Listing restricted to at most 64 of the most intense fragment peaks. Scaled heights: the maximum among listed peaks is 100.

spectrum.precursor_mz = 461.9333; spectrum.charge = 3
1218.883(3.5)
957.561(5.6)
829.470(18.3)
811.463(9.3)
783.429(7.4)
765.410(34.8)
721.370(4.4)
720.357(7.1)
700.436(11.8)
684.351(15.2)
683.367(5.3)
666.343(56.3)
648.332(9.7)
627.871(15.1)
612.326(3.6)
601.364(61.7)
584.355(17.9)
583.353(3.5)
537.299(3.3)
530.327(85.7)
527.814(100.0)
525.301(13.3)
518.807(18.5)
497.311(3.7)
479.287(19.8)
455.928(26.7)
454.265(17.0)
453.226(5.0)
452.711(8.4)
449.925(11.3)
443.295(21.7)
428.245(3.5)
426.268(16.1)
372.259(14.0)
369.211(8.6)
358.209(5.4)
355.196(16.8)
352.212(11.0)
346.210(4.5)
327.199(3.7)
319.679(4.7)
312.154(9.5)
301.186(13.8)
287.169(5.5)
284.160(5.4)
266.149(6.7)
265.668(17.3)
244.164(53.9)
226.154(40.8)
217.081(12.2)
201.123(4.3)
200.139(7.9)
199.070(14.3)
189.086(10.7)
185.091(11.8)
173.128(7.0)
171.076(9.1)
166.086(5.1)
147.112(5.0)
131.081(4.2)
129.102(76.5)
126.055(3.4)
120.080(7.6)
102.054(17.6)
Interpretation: ESLPKEVASAKPK, 0.99
Bonds covered: 12 of 12; From protein: Deoxynucleoside triphosphate triphosphohydrolase SAMHD1 (SAMHD1, Q9Y3Z3); Position in protein: 474-486; Measured neutral mass: 1382.778 Da; Order not fixed by the main ion series: none
Assigned peaks:
102.054 a1
129.102 y1-H2O
147.112 y1
173.128 internal SL-CO
189.086 a2
199.070 b2-H2O
200.139 internal AK
201.123 internal SL
217.081 b2
226.154 y2-H2O
244.164 y2
265.668 y5^2+
287.169 internal SAK
301.186 y6^2+
312.154 b3-H2O
352.212 y10^3+
355.196 internal PKE
358.209 internal ASAK
372.259 y3
426.268 y4-NH3
443.295 y4
454.265 internal PKEV
455.928 p-H2O^3+
479.287 y9^2+
518.807 y10-H2O^2+
525.301 internal PKEVA
527.814 y10^2+
530.327 y5
537.299 b5-H2O
583.353 y6-H2O
584.355 y11^2+
601.364 y6
627.871 y12^2+
666.343 b6-H2O
684.351 b6
700.436 y7
765.410 b7-H2O
783.429 b7
811.463 y8-H2O
829.470 y8
957.561 y9

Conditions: The material is from Homo sapiens. Ions fragmented via HCD.